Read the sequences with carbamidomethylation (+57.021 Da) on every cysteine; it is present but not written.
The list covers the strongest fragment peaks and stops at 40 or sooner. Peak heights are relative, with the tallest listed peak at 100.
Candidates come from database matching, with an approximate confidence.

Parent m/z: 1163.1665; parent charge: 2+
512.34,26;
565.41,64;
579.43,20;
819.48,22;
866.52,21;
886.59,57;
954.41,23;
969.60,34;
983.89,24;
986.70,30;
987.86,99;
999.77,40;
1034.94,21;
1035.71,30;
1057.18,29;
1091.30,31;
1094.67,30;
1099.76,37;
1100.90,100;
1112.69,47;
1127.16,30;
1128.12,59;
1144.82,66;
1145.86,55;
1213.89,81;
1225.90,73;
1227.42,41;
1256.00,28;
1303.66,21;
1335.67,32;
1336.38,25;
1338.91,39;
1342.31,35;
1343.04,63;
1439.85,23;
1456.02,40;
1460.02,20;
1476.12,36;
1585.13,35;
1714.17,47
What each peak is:
| m/z | ion |
|---|---|
| 565.41 | y5 |
| 886.59 | y8 |
| 987.86 | y9 |
| 1100.90 | y10 |
| 1213.89 | y11 |
| 1343.04 | y12 |
| 1456.02 | y13 |
| 1585.13 | y14 |
| 1714.17 | y15 |
| 999.77 | y18^2 |
| 1057.18 | y19^2 |
| 983.89 | b9 |
| 1112.69 | b10 |
| 1225.90 | b11 |
| 1338.91 | b12 |
| 1439.85 | b13 |
| 1035.71 | b19^2 |
| 1094.67 | b10-H2O |
Best candidate: VLDNAVEELELITGQK(+8.01)PLVTK(+8.01)
Conf.: 99%
Molecular formula: C91[13C]12H177N21[15N]4O34 | Calculated monoisotopic mass: 2324.3174 Da | Share of listed intensity explained: 56% | Bonds covered: 12 of 20 | Residues whose order the peaks leave open: V1-L2, N4-V6, G14-K16, P17-V19, T20-K21

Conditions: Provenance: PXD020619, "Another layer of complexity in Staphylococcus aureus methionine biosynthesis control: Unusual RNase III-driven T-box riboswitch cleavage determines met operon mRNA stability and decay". Taxon: Staphylococcus aureus subsp. aureus str. Newman. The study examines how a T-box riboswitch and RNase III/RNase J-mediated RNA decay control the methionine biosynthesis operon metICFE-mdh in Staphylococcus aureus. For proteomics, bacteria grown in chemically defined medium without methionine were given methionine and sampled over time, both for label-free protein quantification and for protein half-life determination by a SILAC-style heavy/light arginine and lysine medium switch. Experimental condition: strain: Newman; material: cells; medium: chemically defined medium without methionine; treatment: methionine addition after methionine deprivation; dose: 10 mM methionine. Enzymatic digestion was performed using trypsin. Fragments were measured at unit resolution, so match them within 0.5 m/z.